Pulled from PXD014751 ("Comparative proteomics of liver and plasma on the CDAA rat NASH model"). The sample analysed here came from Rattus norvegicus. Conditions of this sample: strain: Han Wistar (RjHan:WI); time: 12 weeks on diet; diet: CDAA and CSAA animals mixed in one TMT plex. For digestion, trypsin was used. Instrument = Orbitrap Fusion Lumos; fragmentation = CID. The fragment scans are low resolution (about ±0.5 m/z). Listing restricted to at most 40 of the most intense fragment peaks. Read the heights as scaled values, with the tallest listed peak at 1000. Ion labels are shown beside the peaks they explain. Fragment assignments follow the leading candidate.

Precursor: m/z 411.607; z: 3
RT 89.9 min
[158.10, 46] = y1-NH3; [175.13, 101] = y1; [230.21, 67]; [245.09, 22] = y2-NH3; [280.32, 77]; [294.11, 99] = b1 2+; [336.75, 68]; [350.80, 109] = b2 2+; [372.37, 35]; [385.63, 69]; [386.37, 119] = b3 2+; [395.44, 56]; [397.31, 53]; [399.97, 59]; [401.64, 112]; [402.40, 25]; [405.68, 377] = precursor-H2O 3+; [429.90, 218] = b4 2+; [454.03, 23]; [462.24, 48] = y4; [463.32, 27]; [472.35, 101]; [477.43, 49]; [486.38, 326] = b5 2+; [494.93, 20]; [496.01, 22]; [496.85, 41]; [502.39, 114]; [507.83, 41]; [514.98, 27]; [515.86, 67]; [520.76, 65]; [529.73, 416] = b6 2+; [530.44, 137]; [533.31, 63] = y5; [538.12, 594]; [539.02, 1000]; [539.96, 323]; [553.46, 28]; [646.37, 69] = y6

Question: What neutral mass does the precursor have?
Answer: From (m/z − 1.00728) × 3 we get 1231.799 Da.

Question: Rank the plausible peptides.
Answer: [TMT6plex]-K[TMT6plex]IASLSR
Conf.: near certain, 99%
Next best: none

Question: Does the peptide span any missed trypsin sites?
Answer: Total missed: 1 (after K1).